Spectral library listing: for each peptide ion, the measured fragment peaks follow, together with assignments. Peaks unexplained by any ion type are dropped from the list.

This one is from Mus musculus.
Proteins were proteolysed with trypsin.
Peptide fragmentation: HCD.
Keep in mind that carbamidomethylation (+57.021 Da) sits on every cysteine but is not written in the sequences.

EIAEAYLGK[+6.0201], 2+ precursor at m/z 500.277
84.05 23 immonium E-H2O
86.10 100 immonium L/I
102.06 45 a1
135.12 26 y1-H2O
136.08 33 immonium Y
136.11 16 y1-NH3
153.13 26 y1
173.09 10 AE-CO internal
192.14 7 y2-H2O
201.09 30 AE internal
207.11 8 AY-CO internal
210.16 35 y2
215.14 61 a2
225.12 9 b2-H2O
235.11 7 AY internal
243.13 7 b2
272.12 17 AEA internal
296.16 6 b3-H2O
323.24 24 y3
364.15 6 EAY internal
425.21 5 b4-H2O
486.30 8 y4
557.34 19 y5
686.38 8 y6
757.42 10 y7
Probability: 99%

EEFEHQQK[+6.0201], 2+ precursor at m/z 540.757
101.07 9 immonium Q
102.06 37 a1
110.07 43 immonium H
120.08 100 immonium F
135.12 36 y1-H2O
136.11 17 y1-NH3
153.13 15 y1
231.10 44 a2
239.11 7 EH-CO internal
241.08 23 b2-H2O
249.10 13 EH-H2O internal
249.12 8 EF-CO internal
257.12 7 QQ internal
259.09 22 b2
263.18 3 y2-H2O
264.16 11 y2-NH3
266.12 27 HQ internal
267.11 15 EH internal
277.12 9 EF internal
281.19 6 y2
329.17 6 y5-H2O++
377.16 8 EHQ-H2O internal
388.15 3 b3-H2O
391.24 16 y3-H2O
392.22 21 y3-NH3
395.17 10 EHQ internal
409.25 7 y3
411.71 6 y6++
414.18 8 FEH internal
467.23 6 y7-H2O++
531.75 6 parent-H2O++
546.31 20 y4
654.25 11 b5-H2O
657.34 5 y5-H2O
675.35 10 y5
782.31 9 b6-H2O
822.42 14 y6
Probability: 99%

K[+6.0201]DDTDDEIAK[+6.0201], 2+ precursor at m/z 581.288
102.06 5 immonium E
135.12 100 y1-H2O
136.11 33 y1-NH3
153.13 51 y1
206.16 11 y2-H2O
217.08 5 DT internal
224.17 47 y2
231.06 3 DD internal
232.14 10 b2-H2O
233.12 4 b2-NH3
245.08 4 DE internal
250.15 4 b2
337.25 19 y3
348.15 5 b3-NH3
360.10 3 DDE internal
365.18 3 b3
448.29 3 y4-H2O
466.30 6 y4
679.25 4 b6-NH3
696.28 4 b6
696.35 5 y6
797.40 4 y7
807.31 10 b7-H2O
808.30 5 b7-NH3
825.32 24 b7
912.42 6 y8
1027.45 16 y9
Probability: 99%

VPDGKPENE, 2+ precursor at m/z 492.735
102.06 11 immonium E
130.05 6 y1-H2O
148.06 21 y1
169.13 20 a2
185.09 23 PD-CO internal
186.12 15 GK internal
197.13 14 b2
199.11 5 PE-CO internal
213.09 31 PD internal
227.10 24 PE internal
245.08 13 y2-NH3
262.10 26 y2
270.11 14 PDG internal
301.15 7 DGK internal
341.15 16 PEN internal
398.20 21 PDGK internal
434.20 13 y8-H2O++
434.69 16 y8-NH3++
443.20 100 y8++
470.19 9 y4-H2O
471.17 14 y4-NH3
488.20 100 y4
616.29 4 y5
656.29 4 y6-NH3
673.31 40 y6
770.33 6 y7-H2O
771.32 9 y7-NH3
788.34 73 y7
885.39 17 y8
Probability: 99%

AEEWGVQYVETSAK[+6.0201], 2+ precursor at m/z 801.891
101.07 7 immonium Q
102.06 18 immonium E
129.10 18 GV-CO internal
135.12 7 y1-H2O
136.08 17 immonium Y
136.11 6 y1-NH3
153.13 14 y1
157.10 5 GV internal
159.09 45 immonium W
173.09 63 a2
201.09 100 b2
224.17 7 y2
244.11 6 WG internal
285.16 4 GVQ internal
288.13 7 EW-CO internal
292.13 5 QY internal
298.12 6 EW-H2O internal
311.20 14 y3
316.13 4 EW internal
330.13 23 b3
391.20 3 VQY internal
412.25 34 y4
448.22 5 GVQY internal
523.28 7 y5-H2O
541.29 23 y5
573.23 5 b5
640.36 14 y6
914.45 13 y8-NH3
931.48 14 y8
1030.55 6 y9
1087.57 35 y10
1273.64 5 y11
Probability: 99%